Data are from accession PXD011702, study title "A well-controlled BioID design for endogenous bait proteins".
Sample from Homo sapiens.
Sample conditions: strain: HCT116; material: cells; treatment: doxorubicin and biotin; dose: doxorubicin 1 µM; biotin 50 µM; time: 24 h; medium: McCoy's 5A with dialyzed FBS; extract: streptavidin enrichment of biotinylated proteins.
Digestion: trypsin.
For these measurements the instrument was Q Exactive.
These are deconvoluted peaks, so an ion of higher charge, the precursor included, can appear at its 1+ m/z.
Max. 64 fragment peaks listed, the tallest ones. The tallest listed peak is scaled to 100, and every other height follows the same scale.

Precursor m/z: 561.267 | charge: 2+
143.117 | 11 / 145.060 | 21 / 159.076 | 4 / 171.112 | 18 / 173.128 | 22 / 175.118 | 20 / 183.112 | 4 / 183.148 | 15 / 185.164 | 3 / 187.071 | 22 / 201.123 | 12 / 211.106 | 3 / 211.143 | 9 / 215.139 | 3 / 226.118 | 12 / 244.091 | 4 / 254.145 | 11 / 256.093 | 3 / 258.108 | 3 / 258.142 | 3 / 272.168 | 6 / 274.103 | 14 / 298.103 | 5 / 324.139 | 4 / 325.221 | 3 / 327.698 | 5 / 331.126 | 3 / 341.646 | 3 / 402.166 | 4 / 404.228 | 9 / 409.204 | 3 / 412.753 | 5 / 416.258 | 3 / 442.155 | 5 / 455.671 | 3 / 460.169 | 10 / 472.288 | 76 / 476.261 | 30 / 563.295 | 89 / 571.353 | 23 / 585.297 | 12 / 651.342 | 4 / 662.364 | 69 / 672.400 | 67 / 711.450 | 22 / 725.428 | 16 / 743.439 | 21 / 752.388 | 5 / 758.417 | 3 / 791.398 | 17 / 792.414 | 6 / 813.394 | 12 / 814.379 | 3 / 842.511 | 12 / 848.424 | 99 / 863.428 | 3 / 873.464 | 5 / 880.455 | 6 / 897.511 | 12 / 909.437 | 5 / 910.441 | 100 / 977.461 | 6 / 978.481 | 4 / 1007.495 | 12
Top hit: SGEGEVSGLMR
Certainty: 99%
Next best: none
Elemental formula: C44H76N14O18S; Share of listed intensity explained: 38%; Backbone bonds with an ion: 7 of 10; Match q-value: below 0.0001; Measured neutral mass: 1120.519 Da
Fragment annotation: y1 at 175.12, y4 at 476.26, y5 at 563.30, y6 at 662.36, y7 at 791.40, y8 at 848.42, y9 at 977.46, b2 at 145.06, b3 at 274.10, b4 at 331.13, b5 at 460.17, b3-H2O at 256.09, b5-H2O at 442.16, GEG internal at 244.09, SGL internal at 258.14